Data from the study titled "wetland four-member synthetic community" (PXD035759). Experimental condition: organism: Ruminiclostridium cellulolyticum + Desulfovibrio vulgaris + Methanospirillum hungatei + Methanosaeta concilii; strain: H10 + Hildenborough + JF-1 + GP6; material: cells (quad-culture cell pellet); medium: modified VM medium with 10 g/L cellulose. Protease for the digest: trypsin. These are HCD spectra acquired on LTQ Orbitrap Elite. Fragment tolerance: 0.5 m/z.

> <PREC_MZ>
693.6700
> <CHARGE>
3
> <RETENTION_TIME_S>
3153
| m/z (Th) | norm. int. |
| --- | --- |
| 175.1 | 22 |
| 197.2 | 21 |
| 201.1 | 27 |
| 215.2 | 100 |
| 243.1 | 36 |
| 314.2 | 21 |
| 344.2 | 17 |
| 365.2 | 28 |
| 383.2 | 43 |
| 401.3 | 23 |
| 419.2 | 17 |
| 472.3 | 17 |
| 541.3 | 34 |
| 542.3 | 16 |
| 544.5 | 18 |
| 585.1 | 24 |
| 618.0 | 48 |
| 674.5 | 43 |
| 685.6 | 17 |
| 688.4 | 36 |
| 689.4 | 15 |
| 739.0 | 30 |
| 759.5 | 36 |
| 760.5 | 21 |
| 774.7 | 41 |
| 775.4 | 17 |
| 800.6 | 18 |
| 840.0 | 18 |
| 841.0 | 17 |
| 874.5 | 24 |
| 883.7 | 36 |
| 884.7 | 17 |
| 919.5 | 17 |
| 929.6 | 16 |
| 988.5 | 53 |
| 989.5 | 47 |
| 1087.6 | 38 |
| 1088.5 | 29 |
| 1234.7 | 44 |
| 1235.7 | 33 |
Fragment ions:
m/z 215.2: a2
m/z 988.5: y9
m/z 618.0: y11++
m/z 1234.7: y11
m/z 674.5: y12++
m/z 383.2: y3
m/z 774.7: y14++
m/z 1087.6: y10
m/z 243.1: b2
m/z 883.7: y16++
m/z 759.5: y7
m/z 688.4: y6
m/z 541.3: y5
m/z 1235.7: y11 iso1
m/z 739.0: y13++
m/z 1088.5: y10 iso1
m/z 365.2: y3-H2O
m/z 201.1: b4++
m/z 874.5: y8
m/z 401.3: b4
m/z 175.1: y1
m/z 760.5: y7 iso1
m/z 314.2: b3
m/z 544.5: y10++
m/z 840.0: y15++ or b16-H2O++
m/z 542.3: y5 iso1
m/z 689.4: y6 iso1
Peptide call: ELASMAEIFVNDAFGTAHR (very high, 99%)
Elemental formula: C91H139N25O29S
Calculated monoisotopic mass: 2077.9891 Da
Precursor error: -0.5 ppm
Explained intensity: 78%
Bond coverage: 15 of 18
Species: Ruminiclostridium cellulolyticum
Residues whose order the peaks leave open: E1-L2, G15-T16, A17-H18